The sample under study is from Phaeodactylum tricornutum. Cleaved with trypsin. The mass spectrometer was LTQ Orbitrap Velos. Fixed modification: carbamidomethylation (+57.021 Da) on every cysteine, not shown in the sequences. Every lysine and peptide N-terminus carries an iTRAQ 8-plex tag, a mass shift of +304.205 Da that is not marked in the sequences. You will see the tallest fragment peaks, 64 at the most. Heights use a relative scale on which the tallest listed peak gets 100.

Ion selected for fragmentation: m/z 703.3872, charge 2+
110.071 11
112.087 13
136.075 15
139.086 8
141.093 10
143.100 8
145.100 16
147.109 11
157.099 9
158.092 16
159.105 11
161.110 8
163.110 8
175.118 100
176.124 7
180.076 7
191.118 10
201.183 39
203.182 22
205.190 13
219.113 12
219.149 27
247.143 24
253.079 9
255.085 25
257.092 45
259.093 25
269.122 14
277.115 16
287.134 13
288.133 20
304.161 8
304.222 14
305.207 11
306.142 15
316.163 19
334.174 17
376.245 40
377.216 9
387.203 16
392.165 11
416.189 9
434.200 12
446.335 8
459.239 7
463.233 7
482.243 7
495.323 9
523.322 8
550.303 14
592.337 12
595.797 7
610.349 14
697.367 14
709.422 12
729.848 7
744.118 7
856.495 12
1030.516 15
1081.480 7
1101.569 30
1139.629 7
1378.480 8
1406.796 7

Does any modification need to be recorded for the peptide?
None to report.

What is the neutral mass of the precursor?
The neutral mass is 1404.760 Da, from (m/z − 1.00728) × 2.

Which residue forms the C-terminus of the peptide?
Arginine (R)

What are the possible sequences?
AFSVFVFER
Estimated probability: 99%

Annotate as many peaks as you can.
112.087: immonium R-NH3 | 158.092: y(1)-NH3 | 175.118: y(1) | 287.134: y(2)-NH3 | 304.161: y(2) | 316.163: internal-FSV-H2O | 334.174: internal-FSV | 376.245: b(1) | 434.200: y(3)-NH3 | 495.323: a(2) | 523.322: b(2) | 550.303: y(4) | 592.337: b(3)-H2O | 610.349: b(3) | 697.367: y(5) | 709.422: b(4) | 856.495: b(5) | 1030.516: y(8)